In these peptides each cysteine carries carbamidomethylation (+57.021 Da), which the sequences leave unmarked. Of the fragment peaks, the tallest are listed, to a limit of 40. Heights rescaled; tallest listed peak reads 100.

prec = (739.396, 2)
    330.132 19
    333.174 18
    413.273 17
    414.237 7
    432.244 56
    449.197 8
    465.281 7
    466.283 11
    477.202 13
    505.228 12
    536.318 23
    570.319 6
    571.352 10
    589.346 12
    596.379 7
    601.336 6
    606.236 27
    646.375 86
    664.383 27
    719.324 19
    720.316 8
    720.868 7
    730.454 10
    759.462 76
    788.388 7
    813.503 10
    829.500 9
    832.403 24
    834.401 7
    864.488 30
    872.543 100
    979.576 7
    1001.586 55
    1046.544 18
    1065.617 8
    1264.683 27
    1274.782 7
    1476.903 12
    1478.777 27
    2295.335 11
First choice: DVDFELIK(hib)VEGK (fairly confident, 90%)
Modifications: hydroxyisobutyrylation on K8
Chemical formula: C67H108N14O23
Calculated mass: 1476.7712 Da
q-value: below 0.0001
From protein: T-complex protein 1 subunit epsilon (Cct5, P80316)
Location: 203-214
Observed mass: 1476.777 Da
Residues whose order the peaks leave open: D1-D3, E10-K12
What each peak is: 330.132 b_3, 333.174 y_3, 414.237 y_4-H2O, 432.244 y_4, 477.202 b_4, 505.228 internal DFEL, 606.236 b_5, 646.375 y_5, 719.324 b_6, 759.462 y_6, 832.403 b_7, 872.543 y_7, 1001.586 y_8, 1046.544 b_8

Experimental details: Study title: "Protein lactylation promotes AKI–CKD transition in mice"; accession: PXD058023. Organism: Mus musculus. Experimental condition: material: kidney. The digestion used trypsin. The instrument in this experiment was timsTOF Pro. Charge deconvolution was applied to those fragments whose charge was readable.